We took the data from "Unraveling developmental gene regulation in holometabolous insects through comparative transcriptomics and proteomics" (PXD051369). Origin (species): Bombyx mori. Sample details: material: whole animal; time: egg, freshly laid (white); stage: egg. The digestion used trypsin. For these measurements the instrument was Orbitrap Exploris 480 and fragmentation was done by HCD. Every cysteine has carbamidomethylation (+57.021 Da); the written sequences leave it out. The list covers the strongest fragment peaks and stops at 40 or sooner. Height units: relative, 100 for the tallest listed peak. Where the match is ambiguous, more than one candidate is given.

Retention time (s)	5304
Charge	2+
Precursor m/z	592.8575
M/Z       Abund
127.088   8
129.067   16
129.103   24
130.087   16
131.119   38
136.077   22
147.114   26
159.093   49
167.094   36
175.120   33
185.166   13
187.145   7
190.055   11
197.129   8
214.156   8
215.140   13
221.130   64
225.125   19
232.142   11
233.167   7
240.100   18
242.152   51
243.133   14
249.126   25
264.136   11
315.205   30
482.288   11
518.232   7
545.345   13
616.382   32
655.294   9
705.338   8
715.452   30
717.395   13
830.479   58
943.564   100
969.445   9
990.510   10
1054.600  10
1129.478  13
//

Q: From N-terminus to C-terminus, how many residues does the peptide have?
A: A total of 11 residues.

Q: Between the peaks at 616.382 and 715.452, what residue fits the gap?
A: A residue mass of 99.068, that of valine (V), matches the observed gap of 99.070.

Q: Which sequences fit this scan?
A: LQLDVATAVVR - 99%

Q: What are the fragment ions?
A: 943.564 y9+; 830.479 y8+; 242.152 b2+; 175.120 y1+; 616.382 y6+; 715.452 y7+; 225.125 b2-NH3+; 545.345 y5+; 1054.600 y10-NH3+; 214.156 a2+